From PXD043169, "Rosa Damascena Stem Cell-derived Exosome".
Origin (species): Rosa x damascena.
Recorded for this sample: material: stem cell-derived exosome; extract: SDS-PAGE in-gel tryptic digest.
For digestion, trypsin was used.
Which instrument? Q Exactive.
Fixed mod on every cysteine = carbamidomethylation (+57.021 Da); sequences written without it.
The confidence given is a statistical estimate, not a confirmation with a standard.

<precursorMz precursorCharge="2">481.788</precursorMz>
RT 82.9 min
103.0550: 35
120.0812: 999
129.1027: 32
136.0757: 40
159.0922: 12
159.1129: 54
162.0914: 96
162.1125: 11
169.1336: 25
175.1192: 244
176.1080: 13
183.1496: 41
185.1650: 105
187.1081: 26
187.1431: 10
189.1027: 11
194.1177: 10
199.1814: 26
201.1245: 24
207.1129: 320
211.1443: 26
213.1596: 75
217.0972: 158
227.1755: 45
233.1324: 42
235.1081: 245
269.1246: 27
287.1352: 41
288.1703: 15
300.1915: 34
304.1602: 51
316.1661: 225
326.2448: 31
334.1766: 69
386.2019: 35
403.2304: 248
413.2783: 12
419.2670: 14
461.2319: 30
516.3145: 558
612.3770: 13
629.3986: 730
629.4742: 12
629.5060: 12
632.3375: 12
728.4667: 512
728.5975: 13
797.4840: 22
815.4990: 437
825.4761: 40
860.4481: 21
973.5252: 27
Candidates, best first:
  FSVLLVER (0.99)
Modified residues: none
Molecular formula: C45H75N11O12
Intensity explained: 89%
Cleavages seen: 7 of 7
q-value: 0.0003
Measured neutral mass: 961.561 Da
Peak identities:
120.08: immonium F
159.11: SV-CO internal
175.12: y1
185.17: VL-CO internal
187.11: SV internal
199.18: LL-CO internal
207.11: a2
213.16: VL internal
217.10: b2-H2O
227.18: LL internal
235.11: b2
287.14: y2-NH3
300.19: SVL internal
304.16: y2
316.17: b3-H2O
326.24: VLL internal
334.18: b3
386.20: y3-NH3
403.23: y3
413.28: SVLL internal
516.31: y4
612.38: y5-NH3
629.40: y5
728.47: y6
797.48: y7-H2O
815.50: y7